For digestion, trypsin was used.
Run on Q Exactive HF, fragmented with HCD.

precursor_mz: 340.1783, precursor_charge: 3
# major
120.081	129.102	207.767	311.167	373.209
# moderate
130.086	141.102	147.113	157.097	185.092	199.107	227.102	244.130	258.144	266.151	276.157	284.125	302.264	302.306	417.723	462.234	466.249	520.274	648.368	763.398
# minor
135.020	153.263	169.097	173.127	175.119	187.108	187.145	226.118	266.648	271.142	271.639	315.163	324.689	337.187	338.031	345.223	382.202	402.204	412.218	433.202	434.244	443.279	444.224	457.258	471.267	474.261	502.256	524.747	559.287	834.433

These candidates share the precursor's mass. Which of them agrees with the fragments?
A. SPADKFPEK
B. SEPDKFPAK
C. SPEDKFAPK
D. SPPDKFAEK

Which one? A, SPADKFPEK. Counting the matched b and y ions gives 13 for A, 2 for B, 5 for C and 6 for D.

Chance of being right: 0.99
Ions assigned: y1 +K 147.11, y2 +E 276.16, y3 +P 373.21, y3^2 187.11, y4 +F 520.27, y5 +K 648.37, y5^2 324.69, y6 +D 763.40, y6^2 382.20, y7 +A 834.43, y7^2 417.72, y8^2 +P 466.25, y8^3 311.17, b2 +SP 185.09, y1-H2O 129.10, y1-NH3 130.09, y2-H2O 258.14, a2 157.10, internal PA-CO 141.10, internal PA 169.10, internal PE-CO 199.11, internal PE 227.10, internal DK 244.13, internal PAD 284.13, internal PADK 412.22, internal ADKF 462.23, internal PADKF 559.29, F immonium 120.08